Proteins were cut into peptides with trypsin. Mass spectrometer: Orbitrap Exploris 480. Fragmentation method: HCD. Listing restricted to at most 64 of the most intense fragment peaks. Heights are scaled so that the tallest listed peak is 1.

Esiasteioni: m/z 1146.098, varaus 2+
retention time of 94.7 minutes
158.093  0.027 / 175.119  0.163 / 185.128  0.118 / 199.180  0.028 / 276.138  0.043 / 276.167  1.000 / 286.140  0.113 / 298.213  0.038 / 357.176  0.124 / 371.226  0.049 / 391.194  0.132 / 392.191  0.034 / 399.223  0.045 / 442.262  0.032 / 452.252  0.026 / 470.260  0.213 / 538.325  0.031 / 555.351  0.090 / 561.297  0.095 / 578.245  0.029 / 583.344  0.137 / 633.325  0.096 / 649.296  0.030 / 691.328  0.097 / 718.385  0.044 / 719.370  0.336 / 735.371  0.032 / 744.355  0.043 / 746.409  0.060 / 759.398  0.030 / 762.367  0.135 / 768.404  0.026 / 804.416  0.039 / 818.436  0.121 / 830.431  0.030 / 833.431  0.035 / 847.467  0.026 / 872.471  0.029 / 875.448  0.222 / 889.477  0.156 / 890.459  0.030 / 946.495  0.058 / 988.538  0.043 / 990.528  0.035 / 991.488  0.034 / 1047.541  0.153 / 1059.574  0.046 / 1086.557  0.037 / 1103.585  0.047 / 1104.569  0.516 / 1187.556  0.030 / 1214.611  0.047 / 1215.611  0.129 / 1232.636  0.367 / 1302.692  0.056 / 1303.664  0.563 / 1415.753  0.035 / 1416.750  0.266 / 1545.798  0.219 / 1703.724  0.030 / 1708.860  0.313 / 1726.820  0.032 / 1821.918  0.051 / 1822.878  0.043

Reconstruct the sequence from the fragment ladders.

Charge 2+ and m/z 1146.098 put the neutral mass of the precursor at 2290.181 Da.

In the y series, reading runs from the C-terminus and begins at water plus a proton (19.018):
y1 175.119: +156.101 = R
y2 276.167: +101.048 = T
y3 391.194: +115.027 = a mass that would fit D
y5 561.297: +170.103 = possibly A + V, or G + L/I
y7 719.370: +158.073 = possibly A + S, or G + T
y8 818.436: +99.066 = V
y9 889.477: +71.041 = A
y10 990.528: +101.051 = T
y11 1047.541: +57.013 = G
y12 1104.569: +57.028 = G
y13 1232.636: +128.067 = Q
y14 1303.664: +71.028 = A
y15 1416.750: +113.086 = L/I
y16 1545.798: +129.048 = E
y17 1708.860: +163.062 = Y
Difference between MH+ and the last y ion: 582.33 = a gap of unknown composition

The b-ion series, read from the N-terminus, with a start of 1.007 (one proton):
b2 185.128: +184.121 = possibly A + L/I
b3 298.213: +113.085 = L/I
b5 470.260: +172.047 = possibly D + G
b6 583.344: +113.084 = L/I
b7 746.409: +163.065 = Y
b8 875.448: +129.039 = E
b9 988.538: +113.090 = L/I
b10 1059.574: +71.036 = A

Reading, N- to C-terminus: <184.121>L<172.047>LYELAQGGTAV<158.073><170.103><115.027>TR (unresolved stretches are given as masses). I and L are not distinguished.

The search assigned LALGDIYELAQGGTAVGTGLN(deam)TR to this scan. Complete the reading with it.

LA weighs 184.121, for the gap of 184.121.
GD weighs 172.048, for the gap of 172.047.
GT weighs 158.069, for the gap of 158.073.
GL weighs 170.106, for the gap of 170.103.
N(deam) weighs 115.027, for the gap of 115.027.
The whole peptide comes to 2290.180 Da, against 2290.181 measured.

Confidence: confident
Fragment ions: 158.093: y(1)-NH3+, 175.119: y(1)+, 185.128: b(2)+, 276.167: y(2)+, 286.140: int. LGD, 298.213: b(3)+, 357.176: int. ALGD, 391.194: y(3)+, 399.223: int. LGDI, 452.252: b(5)-H2O+, 470.260: b(5)+, 555.351: a(6)+, 561.297: y(5)+, 583.344: b(6)+, 719.370: y(7)+, 746.409: b(7)+, 818.436: y(8)+, 875.448: b(8)+, 889.477: y(9)+, 988.538: b(9)+, 990.528: y(10)+, 1047.541: y(11)+, 1059.574: b(10)+, 1086.557: y(12)-H2O+, 1104.569: y(12)+, 1214.611: y(13)-H2O+, 1215.611: y(13)-NH3+, 1232.636: y(13)+, 1303.664: y(14)+, 1416.750: y(15)+, 1545.798: y(16)+, 1708.860: y(17)+, 1821.918: y(18)+